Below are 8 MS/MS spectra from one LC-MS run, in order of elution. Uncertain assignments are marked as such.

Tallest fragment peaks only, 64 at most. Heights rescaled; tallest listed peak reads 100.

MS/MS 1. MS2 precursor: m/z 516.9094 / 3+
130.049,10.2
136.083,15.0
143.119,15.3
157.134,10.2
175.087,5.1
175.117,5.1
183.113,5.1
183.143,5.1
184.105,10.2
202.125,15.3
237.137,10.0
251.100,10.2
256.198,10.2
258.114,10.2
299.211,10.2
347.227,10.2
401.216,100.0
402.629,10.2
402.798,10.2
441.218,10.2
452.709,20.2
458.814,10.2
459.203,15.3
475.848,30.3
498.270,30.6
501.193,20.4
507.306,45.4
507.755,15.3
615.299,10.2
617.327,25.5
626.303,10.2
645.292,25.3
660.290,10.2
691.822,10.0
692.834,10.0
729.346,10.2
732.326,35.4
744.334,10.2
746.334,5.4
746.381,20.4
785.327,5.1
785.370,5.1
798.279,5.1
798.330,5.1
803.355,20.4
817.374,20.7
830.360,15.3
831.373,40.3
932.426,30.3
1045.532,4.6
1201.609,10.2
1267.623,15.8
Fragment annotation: y5 = 617.33; y6 +E = 746.38; b5 = 645.29; b6 +S = 732.33; b7 +A = 803.36; y6-NH3 = 729.35; b7-H2O = 785.33
Likeliest peptide: ERTEESAEDLNQK [60%]

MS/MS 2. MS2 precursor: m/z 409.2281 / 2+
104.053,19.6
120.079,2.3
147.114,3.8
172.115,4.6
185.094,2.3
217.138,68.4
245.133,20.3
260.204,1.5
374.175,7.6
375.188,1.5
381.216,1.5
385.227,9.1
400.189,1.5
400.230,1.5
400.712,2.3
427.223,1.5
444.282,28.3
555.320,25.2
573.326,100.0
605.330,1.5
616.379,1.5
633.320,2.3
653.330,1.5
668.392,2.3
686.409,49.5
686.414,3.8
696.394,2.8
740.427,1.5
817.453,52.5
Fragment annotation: y1 +K = 147.11; y4 +PSL = 444.28; y5 +E = 573.33; y6 +I = 686.41; b2 +MI = 245.13; b3 +E = 374.18; y5-H2O = 555.32; y6-H2O = 668.39; b6-H2O = 653.33; a2 = 217.14; precursor-NH3++ = 400.71; precursor = 817.45; int. PS = 185.09; int. IEPS = 427.22; M immonium = 104.05
Likeliest peptide: MIEPSLK [60%]

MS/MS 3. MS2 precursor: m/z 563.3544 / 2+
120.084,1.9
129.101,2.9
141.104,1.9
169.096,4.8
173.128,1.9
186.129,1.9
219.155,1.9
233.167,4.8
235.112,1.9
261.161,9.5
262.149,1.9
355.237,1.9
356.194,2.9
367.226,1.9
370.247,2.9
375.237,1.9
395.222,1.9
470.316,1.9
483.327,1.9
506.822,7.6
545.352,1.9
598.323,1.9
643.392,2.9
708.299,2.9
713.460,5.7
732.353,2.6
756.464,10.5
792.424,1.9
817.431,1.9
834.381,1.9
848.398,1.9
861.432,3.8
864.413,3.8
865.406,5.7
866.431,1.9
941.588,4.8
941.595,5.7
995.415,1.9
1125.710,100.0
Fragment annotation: y2 +SR = 262.15; y3 +L = 375.24; y8 = 941.59
Likeliest peptide: ALIKIPDLSR [30%]

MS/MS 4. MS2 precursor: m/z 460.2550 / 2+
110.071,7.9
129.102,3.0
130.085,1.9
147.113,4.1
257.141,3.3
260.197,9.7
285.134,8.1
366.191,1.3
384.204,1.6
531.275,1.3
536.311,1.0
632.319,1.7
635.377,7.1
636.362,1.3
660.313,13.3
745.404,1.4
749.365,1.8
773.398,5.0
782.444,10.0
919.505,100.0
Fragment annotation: y1 +K = 147.11; y2 +L = 260.20; y4 +FE = 536.31; y5 +V = 635.38; y6 +F = 782.44; b2 +HF = 285.13; b3 +V = 384.20; b4 +F = 531.28; b5 +E = 660.31; b6 +L = 773.40; y1-H2O = 129.10; y1-NH3 = 130.09; b3-H2O = 366.19; a2 = 257.14; a5 = 632.32; a6 = 745.40; precursor = 919.51; H immonium = 110.07
Likeliest peptide: HFVFELK [95%]
Cleavages seen: 6 of 6
Residues whose order the peaks leave open: none

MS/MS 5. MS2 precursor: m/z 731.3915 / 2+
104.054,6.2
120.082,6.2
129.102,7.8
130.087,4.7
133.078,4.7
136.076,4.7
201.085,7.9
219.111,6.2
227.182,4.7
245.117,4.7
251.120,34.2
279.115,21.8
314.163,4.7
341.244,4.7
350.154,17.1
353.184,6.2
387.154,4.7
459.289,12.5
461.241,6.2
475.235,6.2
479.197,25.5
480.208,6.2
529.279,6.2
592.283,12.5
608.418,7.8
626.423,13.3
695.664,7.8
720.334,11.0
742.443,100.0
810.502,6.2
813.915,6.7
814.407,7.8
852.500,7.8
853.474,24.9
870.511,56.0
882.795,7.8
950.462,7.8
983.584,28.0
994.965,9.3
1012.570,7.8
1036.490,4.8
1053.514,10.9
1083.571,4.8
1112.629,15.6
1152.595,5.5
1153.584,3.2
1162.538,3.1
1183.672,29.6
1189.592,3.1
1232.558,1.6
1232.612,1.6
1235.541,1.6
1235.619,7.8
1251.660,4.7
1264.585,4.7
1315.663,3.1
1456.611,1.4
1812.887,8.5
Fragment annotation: nothing assigned
Likeliest peptide: no peptide assigned

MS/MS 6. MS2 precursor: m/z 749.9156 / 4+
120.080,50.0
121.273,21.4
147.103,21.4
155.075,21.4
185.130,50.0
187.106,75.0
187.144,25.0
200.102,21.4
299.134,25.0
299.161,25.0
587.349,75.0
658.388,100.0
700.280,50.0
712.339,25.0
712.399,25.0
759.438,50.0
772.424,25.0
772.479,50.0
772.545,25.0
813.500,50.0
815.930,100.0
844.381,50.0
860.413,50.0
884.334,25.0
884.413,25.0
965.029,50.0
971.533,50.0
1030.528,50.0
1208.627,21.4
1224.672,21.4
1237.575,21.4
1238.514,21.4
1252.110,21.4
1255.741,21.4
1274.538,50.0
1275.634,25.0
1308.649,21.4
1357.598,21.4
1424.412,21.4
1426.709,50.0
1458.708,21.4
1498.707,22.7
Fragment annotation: y7 = 587.35; y8 +A = 658.39; b2 +AL = 185.13; b7 = 772.42; b13 = 1275.63
Likeliest peptide: ALSDKKESNTGSGLALGIGAGVGAAIAGAAGLAK [60%]

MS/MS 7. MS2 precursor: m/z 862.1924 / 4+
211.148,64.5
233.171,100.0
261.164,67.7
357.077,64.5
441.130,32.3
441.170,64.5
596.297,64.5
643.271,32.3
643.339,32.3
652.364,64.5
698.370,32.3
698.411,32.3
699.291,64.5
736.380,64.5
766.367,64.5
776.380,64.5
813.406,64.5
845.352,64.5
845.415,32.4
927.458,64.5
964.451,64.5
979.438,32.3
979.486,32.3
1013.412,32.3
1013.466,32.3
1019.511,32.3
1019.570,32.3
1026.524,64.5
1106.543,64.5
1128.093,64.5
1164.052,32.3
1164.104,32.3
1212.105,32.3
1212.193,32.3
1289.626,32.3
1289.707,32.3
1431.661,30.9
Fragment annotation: nothing assigned
Likeliest peptide: unidentified

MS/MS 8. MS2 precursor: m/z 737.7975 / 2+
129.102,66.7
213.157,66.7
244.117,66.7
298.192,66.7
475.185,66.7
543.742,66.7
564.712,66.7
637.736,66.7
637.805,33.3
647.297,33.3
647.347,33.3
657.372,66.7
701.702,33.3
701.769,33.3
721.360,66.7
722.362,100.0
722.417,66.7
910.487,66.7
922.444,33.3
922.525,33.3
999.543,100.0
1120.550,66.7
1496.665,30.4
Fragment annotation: nothing assigned
Likeliest peptide: not identified

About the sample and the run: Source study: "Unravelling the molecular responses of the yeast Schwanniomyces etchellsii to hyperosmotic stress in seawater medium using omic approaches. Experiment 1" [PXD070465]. Schwanniomyces etchellsii was grown in freshwater-based (YPD) or seawater-based (SW-YPD) medium and sampled at different growth stages. Proteomes were compared to find molecular features behind its halotolerance. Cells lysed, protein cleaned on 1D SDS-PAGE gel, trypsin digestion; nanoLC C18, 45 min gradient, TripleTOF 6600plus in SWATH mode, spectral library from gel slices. Sample details: organism: Schwanniomyces etchellsii; strain: CECT 11406; material: yeast cells. The digestion used trypsin. The instrument was TripleTOF 6600+.